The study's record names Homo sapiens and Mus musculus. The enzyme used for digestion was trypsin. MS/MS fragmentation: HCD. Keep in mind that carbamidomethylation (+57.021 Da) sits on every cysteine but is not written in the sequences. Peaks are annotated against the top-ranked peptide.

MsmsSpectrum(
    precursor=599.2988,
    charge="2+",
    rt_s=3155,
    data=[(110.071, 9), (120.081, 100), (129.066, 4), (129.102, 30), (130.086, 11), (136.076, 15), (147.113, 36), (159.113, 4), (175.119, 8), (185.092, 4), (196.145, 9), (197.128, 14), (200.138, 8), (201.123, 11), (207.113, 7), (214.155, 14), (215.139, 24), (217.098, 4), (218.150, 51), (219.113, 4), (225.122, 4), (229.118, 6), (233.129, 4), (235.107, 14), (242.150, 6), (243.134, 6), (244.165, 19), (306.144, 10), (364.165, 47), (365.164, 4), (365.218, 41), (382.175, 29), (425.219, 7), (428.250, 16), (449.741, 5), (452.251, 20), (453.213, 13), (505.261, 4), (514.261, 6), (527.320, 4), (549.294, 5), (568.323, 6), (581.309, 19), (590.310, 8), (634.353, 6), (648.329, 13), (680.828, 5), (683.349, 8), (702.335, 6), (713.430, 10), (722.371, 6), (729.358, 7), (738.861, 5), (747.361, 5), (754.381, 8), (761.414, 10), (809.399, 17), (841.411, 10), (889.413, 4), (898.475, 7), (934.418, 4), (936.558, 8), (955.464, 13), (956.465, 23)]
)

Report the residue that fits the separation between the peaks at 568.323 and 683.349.
Gap 115.026: aspartate (D), residue mass 115.027.

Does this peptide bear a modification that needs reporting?
Negative.

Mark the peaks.
immonium F = 120.081; y1+ = 175.119; a2+ = 215.139; b2-H2O+ = 225.122; b2+ = 243.134; y4+ = 568.323; y5+ = 683.349; y6+ = 754.381; y7+ = 841.411; y8+ = 955.464

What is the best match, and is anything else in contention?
{"EINSADFVFR": "99%"}

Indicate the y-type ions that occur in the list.
y1, y4, y5, y6, y7 and y8.

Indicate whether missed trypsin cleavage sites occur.
Zero.